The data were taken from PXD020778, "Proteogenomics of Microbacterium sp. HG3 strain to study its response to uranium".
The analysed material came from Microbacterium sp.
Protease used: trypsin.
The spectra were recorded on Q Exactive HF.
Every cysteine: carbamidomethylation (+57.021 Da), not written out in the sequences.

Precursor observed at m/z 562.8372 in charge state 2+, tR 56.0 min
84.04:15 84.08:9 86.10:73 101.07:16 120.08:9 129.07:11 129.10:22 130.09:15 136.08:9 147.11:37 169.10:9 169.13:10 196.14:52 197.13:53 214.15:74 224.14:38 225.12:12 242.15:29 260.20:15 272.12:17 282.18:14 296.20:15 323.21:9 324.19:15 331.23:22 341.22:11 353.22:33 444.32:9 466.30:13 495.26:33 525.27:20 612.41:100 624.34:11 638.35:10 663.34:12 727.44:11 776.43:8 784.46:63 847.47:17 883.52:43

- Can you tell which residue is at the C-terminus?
  Lysine (K).

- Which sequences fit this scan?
  QLVGDPALAIK
How sure: near certain
Other candidates: none

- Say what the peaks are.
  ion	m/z
y1	147.11
y2	260.20
y3	331.23
y4	444.32
y6	612.41
y7	727.44
y8	784.46
y9	883.52
b2	242.15
b3	341.22
y1-H2O	129.10
y1-NH3	130.09
b2-H2O	224.14
b2-NH3	225.12
b3-H2O	323.21
b3-NH3	324.19
b5-H2O	495.26
b7-H2O	663.34
b8-H2O	776.43
b9-H2O	847.47
a1	101.07
a2	214.15
internal PA	169.10
internal VGD	272.12
internal PAL	282.18
internal PALA	353.22
internal PALAI	466.30
Q-NH3 immonium	84.04
K-NH3 immonium	84.08
L/I immonium	86.10

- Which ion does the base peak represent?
  You are looking at y6 at m/z 612.41, which corresponds to the last 6 residues (PALAIK), charge 1+.

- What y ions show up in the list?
  y1, y2, y3, y4, y6, y7, y8 and y9.

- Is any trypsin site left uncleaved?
  Missed sites: 0.

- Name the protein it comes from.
  Universal stress protein (F6W70_11805, A0AAD3X110, Microbacterium maritypicum), residues 107 to 117 (not unique: other genes encoding it, 1).